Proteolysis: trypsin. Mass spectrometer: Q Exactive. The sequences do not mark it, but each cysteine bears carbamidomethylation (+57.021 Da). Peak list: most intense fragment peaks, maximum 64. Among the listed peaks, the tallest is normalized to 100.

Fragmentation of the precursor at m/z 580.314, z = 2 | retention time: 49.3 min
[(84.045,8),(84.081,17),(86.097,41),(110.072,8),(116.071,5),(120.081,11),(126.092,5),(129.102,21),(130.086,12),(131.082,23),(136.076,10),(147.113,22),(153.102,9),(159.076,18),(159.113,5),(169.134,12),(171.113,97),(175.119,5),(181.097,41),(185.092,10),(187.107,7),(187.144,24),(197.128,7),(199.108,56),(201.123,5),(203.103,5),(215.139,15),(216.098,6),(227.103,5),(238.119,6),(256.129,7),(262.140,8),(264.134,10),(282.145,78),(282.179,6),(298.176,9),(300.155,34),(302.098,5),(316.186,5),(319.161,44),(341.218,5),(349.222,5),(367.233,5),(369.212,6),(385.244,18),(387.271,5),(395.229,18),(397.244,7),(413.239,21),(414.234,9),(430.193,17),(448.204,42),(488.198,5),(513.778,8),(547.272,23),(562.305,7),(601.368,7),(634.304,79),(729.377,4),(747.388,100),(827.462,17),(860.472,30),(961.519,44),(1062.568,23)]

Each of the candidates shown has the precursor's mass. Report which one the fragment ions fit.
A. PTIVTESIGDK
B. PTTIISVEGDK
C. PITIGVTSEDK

B, which is PTTIISVEGDK. Matches among the b and y ions: 6 for A, 13 for B and 3 for C.

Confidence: 99%
Labelled peaks: 84.045 Imm-E-H2O, 84.081 Imm-K-NH3, 86.097 Imm-L/I, 129.102 y1-H2O, 130.086 y1-NH3, 147.113 y1, 159.113 internal-SV-CO, 171.113 a2, 181.097 b2-H2O, 185.092 internal-TT-H2O, 187.107 internal-SV, 187.144 internal-TI-CO, 197.128 internal-TI-H2O, 199.108 b2, 201.123 internal-IS, 203.103 internal-TT, 215.139 internal-TI, 262.140 y2, 282.145 b3-H2O, 298.176 internal-TTI-H2O, 300.155 b3, 302.098 internal-EGD, 316.186 internal-TTI, 319.161 y3, 385.244 a4, 395.229 b4-H2O, 413.239 b4, 430.193 y4-H2O, 448.204 y4, 547.272 y5, 634.304 y6, 729.377 y7-H2O, 747.388 y7, 860.472 y8, 961.519 y9, 1062.568 y10